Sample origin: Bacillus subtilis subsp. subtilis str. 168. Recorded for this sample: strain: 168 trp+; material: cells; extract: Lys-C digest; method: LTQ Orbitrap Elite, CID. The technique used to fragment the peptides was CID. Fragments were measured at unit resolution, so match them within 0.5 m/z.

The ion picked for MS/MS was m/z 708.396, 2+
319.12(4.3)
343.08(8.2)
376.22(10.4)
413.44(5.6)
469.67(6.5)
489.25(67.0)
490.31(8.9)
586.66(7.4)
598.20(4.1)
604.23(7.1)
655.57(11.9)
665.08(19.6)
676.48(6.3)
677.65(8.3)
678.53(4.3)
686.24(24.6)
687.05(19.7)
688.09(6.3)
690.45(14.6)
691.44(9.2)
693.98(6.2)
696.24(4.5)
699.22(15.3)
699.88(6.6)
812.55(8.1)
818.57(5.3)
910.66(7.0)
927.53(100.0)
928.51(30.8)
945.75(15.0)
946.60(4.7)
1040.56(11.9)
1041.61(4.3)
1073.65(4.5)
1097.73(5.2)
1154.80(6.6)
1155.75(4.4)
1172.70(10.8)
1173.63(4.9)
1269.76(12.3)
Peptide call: (+57.02)-SVVVRTLDIGGDK, probability 0.65
Peaks accounted for: 319.12 [y(3)] | 376.22 [y(4)] | 489.25 [y(5)] | 604.23 [y(6)] | 818.57 [y(8)] | 1073.65 [y(10)] | 1172.70 [y(11)] | 343.08 [b(3)] | 598.20 [b(5)] | 812.55 [b(7)] | 927.53 [b(8)] | 1040.56 [b(9)] | 1097.73 [b(10)] | 1269.76 [b(12)] | 910.66 [b(8)-NH3] | 490.31 [y(5) iso1] | 928.51 [b(8) iso1] | 1041.61 [b(9) iso1] | 1173.63 [y(11) iso1]